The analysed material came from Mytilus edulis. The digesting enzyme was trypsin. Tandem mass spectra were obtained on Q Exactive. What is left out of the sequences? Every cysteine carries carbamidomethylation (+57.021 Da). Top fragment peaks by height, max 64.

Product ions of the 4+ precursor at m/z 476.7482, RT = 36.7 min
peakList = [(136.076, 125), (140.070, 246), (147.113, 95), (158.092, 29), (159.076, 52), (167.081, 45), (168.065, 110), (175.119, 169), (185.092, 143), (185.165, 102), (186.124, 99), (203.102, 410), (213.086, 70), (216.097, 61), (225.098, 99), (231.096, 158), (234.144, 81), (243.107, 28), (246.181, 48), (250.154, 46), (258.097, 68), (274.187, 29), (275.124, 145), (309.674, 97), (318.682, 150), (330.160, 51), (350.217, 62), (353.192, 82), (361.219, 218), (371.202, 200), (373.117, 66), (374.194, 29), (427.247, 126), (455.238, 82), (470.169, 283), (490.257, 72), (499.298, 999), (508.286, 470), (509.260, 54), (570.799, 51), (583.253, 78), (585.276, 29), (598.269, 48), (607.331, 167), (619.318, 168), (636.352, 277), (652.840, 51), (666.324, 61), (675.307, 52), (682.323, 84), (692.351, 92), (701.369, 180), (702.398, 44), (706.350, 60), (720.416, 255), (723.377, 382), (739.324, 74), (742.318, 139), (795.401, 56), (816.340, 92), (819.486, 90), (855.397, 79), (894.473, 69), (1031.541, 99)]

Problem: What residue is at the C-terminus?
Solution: Lysine (K)

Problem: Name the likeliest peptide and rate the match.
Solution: TESGKPPCDLVLVHHSK
ID confidence: 0.99
Also possible: none in contention

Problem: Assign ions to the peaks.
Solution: a_2 at 203.102, int PPCD at 470.169, y_6 at 720.416, y_3 at 371.202, y_12²⁺ at 701.369, y_5 at 607.331, b_2 at 231.096, y_1 at 147.113, y_12-H2O²⁺ at 692.351, y_7 at 819.486, int PPCDLV at 682.323, y_3-H2O at 353.192, y_2 at 234.144, int PPCDL at 583.253, y_4-H2O at 490.257, b_2-H2O at 213.086, int PCD at 373.117, int LVH at 350.217, y_11²⁺ at 652.840, y_6-H2O at 702.398, int VHH at 374.194

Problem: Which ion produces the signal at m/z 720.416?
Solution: m/z 720.416, ion y_6, the last 6 residues (LVHHSK), charge 1+.

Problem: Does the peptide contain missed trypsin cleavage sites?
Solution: Missed sites: 0.

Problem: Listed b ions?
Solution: b2.

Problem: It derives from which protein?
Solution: Uncharacterized protein (MEDL_55394, A0A8S3UHJ9), residues 337 to 353 (shared; other genes: 1).